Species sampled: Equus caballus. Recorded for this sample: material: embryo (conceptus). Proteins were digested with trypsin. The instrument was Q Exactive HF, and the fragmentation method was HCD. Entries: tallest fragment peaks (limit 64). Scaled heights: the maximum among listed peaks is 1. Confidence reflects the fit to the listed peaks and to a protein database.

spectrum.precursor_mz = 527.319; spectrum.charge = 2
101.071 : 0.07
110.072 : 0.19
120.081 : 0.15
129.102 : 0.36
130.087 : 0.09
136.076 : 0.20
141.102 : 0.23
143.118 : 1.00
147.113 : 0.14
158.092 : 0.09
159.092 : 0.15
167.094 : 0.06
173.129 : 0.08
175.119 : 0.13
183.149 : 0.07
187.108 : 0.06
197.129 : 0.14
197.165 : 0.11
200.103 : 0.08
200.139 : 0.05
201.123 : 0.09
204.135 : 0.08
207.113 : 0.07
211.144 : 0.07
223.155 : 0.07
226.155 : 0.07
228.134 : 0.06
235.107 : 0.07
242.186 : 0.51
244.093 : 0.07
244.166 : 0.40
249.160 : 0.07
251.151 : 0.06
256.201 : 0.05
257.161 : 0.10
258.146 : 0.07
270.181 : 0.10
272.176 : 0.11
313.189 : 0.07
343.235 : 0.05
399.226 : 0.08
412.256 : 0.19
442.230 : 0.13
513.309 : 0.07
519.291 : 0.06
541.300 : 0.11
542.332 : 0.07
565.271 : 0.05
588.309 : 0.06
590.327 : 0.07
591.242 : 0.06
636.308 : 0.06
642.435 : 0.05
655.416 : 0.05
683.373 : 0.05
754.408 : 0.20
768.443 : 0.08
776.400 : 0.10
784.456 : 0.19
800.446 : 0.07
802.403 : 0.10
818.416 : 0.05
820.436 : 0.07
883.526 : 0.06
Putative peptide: [+57.0215]-LVEIAQVPK [strong, 85%] or none of these [very weak, 15%]
Modifications: carbamidomethylation on the N-terminus
Monoisotopic mass: 1052.6230 Da
Share of listed intensity explained: 47%
Bonds covered: 7 of 8
Precursor neutral mass: 1052.623 Da
Order taken from the database: A5-Q6
Fragment ions:
101.071 : 0.07 "immonium Q"
110.072 : 0.19 "?"
120.081 : 0.15 "?"
129.102 : 0.36 "y1-H2O"
130.087 : 0.09 "y1-NH3"
136.076 : 0.20 "?"
141.102 : 0.23 "?"
143.118 : 1.00 "a1"
147.113 : 0.14 "y1"
158.092 : 0.09 "?"
159.092 : 0.15 "?"
167.094 : 0.06 "?"
173.129 : 0.08 "?"
175.119 : 0.13 "?"
183.149 : 0.07 "?"
187.108 : 0.06 "?"
197.129 : 0.14 "?"
197.165 : 0.11 "?"
200.103 : 0.08 "?"
200.139 : 0.05 "?"
201.123 : 0.09 "?"
204.135 : 0.08 "?"
207.113 : 0.07 "?"
211.144 : 0.07 "?"
223.155 : 0.07 "?"
226.155 : 0.07 "y2-H2O"
228.134 : 0.06 "?"
235.107 : 0.07 "?"
242.186 : 0.51 "a2"
244.093 : 0.07 "?"
244.166 : 0.40 "y2"
249.160 : 0.07 "?"
251.151 : 0.06 "?"
256.201 : 0.05 "?"
257.161 : 0.10 "?"
258.146 : 0.07 "?"
270.181 : 0.10 "b2"
272.176 : 0.11 "?"
313.189 : 0.07 "int. IAQ"
343.235 : 0.05 "y3"
399.226 : 0.08 "b3"
412.256 : 0.19 "int. IAQV"
442.230 : 0.13 "int. EIAQ"
513.309 : 0.07 "?"
519.291 : 0.06 "?"
541.300 : 0.11 "?"
542.332 : 0.07 "y5"
565.271 : 0.05 "?"
588.309 : 0.06 "?"
590.327 : 0.07 "?"
591.242 : 0.06 "?"
636.308 : 0.06 "?"
642.435 : 0.05 "?"
655.416 : 0.05 "y6"
683.373 : 0.05 "?"
754.408 : 0.20 "?"
768.443 : 0.08 "?"
776.400 : 0.10 "?"
784.456 : 0.19 "y7"
800.446 : 0.07 "?"
802.403 : 0.10 "?"
818.416 : 0.05 "?"
820.436 : 0.07 "?"
883.526 : 0.06 "y8"